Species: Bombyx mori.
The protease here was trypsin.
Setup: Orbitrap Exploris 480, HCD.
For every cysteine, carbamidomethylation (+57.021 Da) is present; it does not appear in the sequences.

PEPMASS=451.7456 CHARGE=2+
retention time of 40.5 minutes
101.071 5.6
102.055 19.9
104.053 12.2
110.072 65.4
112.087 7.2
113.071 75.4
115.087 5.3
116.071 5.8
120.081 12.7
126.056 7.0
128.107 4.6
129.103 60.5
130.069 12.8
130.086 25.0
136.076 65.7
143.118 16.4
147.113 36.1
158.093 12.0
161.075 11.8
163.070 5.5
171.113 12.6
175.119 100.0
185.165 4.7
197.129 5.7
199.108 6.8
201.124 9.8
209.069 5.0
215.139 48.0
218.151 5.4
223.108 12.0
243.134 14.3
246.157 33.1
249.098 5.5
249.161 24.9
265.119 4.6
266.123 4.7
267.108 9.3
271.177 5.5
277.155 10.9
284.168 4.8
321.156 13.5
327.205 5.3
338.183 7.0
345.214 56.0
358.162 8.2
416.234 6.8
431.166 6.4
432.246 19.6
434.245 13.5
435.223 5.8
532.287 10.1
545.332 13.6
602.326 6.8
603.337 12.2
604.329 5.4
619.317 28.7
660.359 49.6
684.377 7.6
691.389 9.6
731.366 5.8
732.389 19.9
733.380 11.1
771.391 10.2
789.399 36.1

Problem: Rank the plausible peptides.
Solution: LEDLSPTK
Confidence: 0.99

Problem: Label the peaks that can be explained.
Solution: 129.103 -> y1-H2O, 345.214 -> y3, 660.359 -> y6, 215.139 -> a2, 147.113 -> y1, 789.399 -> y7, 130.086 -> y1-NH3, 102.055 -> imm. E, 432.246 -> y4, 243.134 -> b2, 545.332 -> y5, 771.391 -> y7-H2O, 358.162 -> b3, 327.205 -> y3-H2O

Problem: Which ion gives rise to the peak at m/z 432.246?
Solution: m/z 432.246 = y4; the last 4 residues (SPTK), charge 1+.